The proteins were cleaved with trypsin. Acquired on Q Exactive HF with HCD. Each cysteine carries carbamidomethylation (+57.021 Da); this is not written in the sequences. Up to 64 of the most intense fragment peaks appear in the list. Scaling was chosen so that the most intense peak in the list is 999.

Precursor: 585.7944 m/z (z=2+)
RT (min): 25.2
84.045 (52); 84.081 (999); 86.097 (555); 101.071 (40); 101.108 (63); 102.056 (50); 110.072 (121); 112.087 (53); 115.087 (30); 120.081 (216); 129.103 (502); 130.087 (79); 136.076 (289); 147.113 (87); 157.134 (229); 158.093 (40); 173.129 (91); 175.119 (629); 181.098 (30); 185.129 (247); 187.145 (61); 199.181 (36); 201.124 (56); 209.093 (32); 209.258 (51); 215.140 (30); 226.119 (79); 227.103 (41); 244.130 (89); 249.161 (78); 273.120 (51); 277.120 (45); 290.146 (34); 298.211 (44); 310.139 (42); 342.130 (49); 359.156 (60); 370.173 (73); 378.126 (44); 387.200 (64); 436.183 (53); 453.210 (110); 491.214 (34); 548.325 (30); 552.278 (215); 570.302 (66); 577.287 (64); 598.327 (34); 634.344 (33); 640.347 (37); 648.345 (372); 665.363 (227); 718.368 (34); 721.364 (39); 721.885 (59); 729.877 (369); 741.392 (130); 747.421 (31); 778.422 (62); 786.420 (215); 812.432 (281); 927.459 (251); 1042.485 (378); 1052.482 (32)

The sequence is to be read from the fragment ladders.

The precursor m/z of 585.7944 at charge 2+ translates to a neutral mass of 1169.574 Da.

From a start of water plus a proton (19.018), the y ions read from the C-terminal end:
y1 175.119: +156.101 = R
y2 290.146: +115.027 = D
y3 453.210: +163.064 = Y
y4 552.278: +99.068 = V
y5 665.363: +113.085 = L/I
y6 812.432: +147.069 = F
y7 927.459: +115.027 = D
y8 1042.485: +115.026 = D
MH+ minus the last y ion: 128.10 = K

b ladder, read from the N-terminal end, beginning with a proton (1.007):
b2 244.130: +243.123 = possibly D + K, or R + S (order not shown)
b3 359.156: +115.026 = D

Peptide match KDDFLVYDR; calc. mass 1169.572 Da. Note that the steps do not separate L from I.

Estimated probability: 99%
Fragment annotation: 84.081 (imm(K-NH3)), 175.119 (y1), 86.097 (imm(L/I)), 1042.485 (y8), 136.076 (imm(Y)), 812.432 (y6), 927.459 (y7), 665.363 (y5), 120.081 (imm(F)), 552.278 (y4), 453.210 (y3), 244.130 (b2), 226.119 (b2-H2O), 101.108 (a1), 359.156 (b3), 436.183 (y3-NH3), 112.087 (imm(R-NH3)), 273.120 (y2-NH3), 342.130 (b3-NH3), 227.103 (b2-NH3), 158.093 (y1-NH3), 491.214 (internal DDFL), 290.146 (y2)